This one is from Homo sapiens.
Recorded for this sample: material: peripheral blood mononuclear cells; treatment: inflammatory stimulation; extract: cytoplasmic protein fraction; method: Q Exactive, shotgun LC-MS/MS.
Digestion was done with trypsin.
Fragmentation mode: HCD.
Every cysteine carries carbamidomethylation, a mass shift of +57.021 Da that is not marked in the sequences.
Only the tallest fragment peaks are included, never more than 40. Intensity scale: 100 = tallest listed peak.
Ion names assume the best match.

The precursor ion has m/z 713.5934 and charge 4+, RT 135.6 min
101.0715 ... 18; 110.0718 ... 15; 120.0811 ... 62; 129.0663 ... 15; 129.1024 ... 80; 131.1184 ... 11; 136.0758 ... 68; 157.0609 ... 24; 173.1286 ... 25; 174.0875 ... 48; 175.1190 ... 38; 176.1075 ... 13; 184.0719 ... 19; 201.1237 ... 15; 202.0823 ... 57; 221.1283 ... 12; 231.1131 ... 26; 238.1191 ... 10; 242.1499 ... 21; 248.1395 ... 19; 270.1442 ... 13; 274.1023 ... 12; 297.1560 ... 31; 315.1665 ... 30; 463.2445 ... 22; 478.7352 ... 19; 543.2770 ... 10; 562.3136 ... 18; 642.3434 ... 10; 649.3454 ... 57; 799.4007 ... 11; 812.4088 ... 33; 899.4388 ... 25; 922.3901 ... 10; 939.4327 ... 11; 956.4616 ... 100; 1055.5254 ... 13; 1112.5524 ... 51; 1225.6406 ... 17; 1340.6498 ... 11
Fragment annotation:
175.12: y1
463.24: y3
562.31: y4
649.35: y5
812.41: y6
899.44: y7
956.46: y8
478.74: y8^2+
1055.53: y9
1112.55: y10
1225.64: y11
799.40: y14^2+
202.08: b2
315.17: b3
939.43: y8-17
184.07: b2-18
297.16: b3-18
174.09: a2
173.13: internal-SI-28
201.12: internal-SI
242.15: internal-IQ
274.10: internal-TDG
101.07: immonium Q
120.08: immonium F
136.08: immonium Y
What it could be: {"NSIQFTDGYEVKEDIGVGSYSVCKR": "99%"}
Mass error: -1.7 ppm
Explained intensity: 75%
Backbone bonds with an ion: 13 of 24
Organism: Homo sapiens